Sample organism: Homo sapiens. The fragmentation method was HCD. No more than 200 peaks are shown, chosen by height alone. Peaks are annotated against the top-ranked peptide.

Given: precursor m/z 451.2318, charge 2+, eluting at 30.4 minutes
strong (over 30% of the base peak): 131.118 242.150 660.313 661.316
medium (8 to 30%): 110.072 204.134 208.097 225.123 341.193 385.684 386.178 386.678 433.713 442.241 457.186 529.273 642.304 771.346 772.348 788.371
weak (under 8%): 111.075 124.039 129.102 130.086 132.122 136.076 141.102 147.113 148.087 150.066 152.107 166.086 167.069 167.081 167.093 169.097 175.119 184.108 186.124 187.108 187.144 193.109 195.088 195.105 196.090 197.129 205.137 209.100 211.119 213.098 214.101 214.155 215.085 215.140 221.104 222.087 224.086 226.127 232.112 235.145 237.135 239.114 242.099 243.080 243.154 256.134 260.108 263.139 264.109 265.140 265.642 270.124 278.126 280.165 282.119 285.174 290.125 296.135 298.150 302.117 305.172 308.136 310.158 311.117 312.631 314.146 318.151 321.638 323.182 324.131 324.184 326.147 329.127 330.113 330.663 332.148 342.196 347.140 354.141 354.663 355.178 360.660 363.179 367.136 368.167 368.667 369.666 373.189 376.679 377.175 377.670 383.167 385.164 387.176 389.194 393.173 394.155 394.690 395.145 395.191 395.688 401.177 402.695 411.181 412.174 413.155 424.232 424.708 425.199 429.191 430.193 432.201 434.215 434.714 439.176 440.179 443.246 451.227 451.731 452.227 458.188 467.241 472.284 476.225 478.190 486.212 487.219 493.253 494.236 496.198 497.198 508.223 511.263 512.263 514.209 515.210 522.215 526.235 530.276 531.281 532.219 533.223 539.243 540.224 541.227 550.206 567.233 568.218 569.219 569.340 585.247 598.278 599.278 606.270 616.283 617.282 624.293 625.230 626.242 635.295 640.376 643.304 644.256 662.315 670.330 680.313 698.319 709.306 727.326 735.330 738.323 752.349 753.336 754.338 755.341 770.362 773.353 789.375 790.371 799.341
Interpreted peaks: 110.072: imm(H), 111.075: imm(H) iso1, 129.102: y(1)-H2O, 130.086: y(1)-NH3, 147.113: y(1), 167.093: int HG-CO, 186.124: y(2)-H2O, 187.108: y(2)-NH3, 195.088: int HG, 196.090: int HG iso1, 204.134: y(2), 205.137: y(2) iso1, 211.119: int TH-CO, 214.155: a(2), 221.104: int TH-H2O, 225.123: b(2)-NH3, 226.127: b(2)-NH3 iso1, 232.112: int QM-CO, 239.114: int TH, 242.150: b(2), 243.154: b(2) iso1, 256.134: y(5)-H2O++, 260.108: int QM, 265.140: y(5)++, 265.642: y(5)++ iso1, 278.126: int THG-H2O, 296.135: int THG, 308.136: int STH-H2O, 323.182: y(3)-H2O, 324.184: y(3)-H2O iso1, 326.147: int STH, 329.127: int QMS-H2O, 330.663: y(6)++, 341.193: y(3), 342.196: y(3) iso1, 347.140: int QMS, 355.178: b(3)-H2O, 369.666: b(7)-NH3++, 373.189: b(3), 383.167: int STHG, 385.684: y(7)-H2O++, 386.178: y(7)-NH3++, 386.678: y(7)-NH3++ iso1, 387.176: y(7)-NH3++ iso2, 394.690: y(7)++, 395.191: y(7)++ iso1, 424.232: y(4)-H2O, 442.241: y(4), 443.246: y(4) iso1, 457.186: int MSTH, 458.188: int MSTH iso1, 511.263: y(5)-H2O, 512.263: y(5)-H2O iso1, 529.273: y(5), 530.276: y(5) iso1, 531.281: y(5) iso2, 642.304: y(6)-H2O, 643.304: y(6)-H2O iso1, 660.313: y(6), 661.316: y(6) iso1, 662.315: y(6) iso2, 680.313: b(6)-H2O, 738.323: b(7)-NH3, 770.362: y(7)-H2O, 771.346: y(7)-NH3, 772.348: y(7)-NH3 iso1, 773.353: y(7)-NH3 iso2, 788.371: y(7), 789.375: y(7) iso1
Call: LQMSTHGK
Confidence: 99%
Mods: none; Calculated mass: 900.4487 Da; Precursor error: +0.3 ppm; Bond coverage: 7 of 7; Source protein: Cartilage acidic protein 1 (CRTAC1, Q9NQ79); Residues the ladder does not order: none